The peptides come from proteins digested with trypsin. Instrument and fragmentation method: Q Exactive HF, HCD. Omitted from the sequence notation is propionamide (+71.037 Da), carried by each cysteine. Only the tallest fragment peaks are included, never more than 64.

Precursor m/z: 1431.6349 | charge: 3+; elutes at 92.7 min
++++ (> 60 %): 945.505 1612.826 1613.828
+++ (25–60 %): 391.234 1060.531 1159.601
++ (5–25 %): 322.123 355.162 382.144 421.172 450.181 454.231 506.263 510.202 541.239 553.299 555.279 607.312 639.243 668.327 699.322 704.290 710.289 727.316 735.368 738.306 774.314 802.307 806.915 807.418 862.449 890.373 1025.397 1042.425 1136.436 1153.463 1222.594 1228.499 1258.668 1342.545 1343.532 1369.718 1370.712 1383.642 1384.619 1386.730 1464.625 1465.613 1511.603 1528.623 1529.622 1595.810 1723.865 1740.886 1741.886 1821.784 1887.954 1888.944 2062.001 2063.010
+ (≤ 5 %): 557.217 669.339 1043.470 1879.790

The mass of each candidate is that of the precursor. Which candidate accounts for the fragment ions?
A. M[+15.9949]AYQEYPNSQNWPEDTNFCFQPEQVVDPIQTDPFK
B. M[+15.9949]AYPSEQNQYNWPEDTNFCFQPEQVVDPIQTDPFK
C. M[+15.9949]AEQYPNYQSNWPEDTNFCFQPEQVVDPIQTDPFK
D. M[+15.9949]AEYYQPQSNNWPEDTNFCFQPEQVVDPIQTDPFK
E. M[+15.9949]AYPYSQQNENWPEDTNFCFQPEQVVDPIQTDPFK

M[+15.9949]AYQEYPNSQNWPEDTNFCFQPEQVVDPIQTDPFK, choice A. Matches (b and y ions) = 21 for A, 18 for B, 18 for C, 18 for D and 18 for E.

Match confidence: 99%
Peak assignments: 391.234 y3, 506.263 y4, 607.312 y5, 735.368 y6, 945.505 y8, 1060.531 y9, 1159.601 y10, 1258.668 y11, 1386.730 y12, 1612.826 y14, 806.915 y14^2+, 1740.886 y15, 1887.954 y16, 2062.001 y17, 382.144 b3, 510.202 b4, 639.243 b5, 802.307 b6, 1228.499 b10, 1342.545 b11, 1528.623 b12, 1595.810 y14-NH3, 1723.865 y15-NH3, 738.306 b6-CH4SO, 1464.625 b12-CH4SO, 1511.603 b12-NH3, 774.314 a6, 322.123 internal FC, 355.162 internal QPE, 421.172 internal YQE, 450.181 internal CFQ, 454.231 internal PEQV, 541.239 internal PNSQN, 553.299 internal PEQVV, 555.279 internal PIQTD, 557.217 internal PEDTN, 668.327 internal PEQVVD, 704.290 internal PEDTNF, 727.316 internal PNSQNW, 807.418 y14^2+ 13C, 1529.622 b12 13C, 1613.828 y14 13C, 1741.886 y15 13C, 1888.944 y16 13C, 2063.010 y17 13C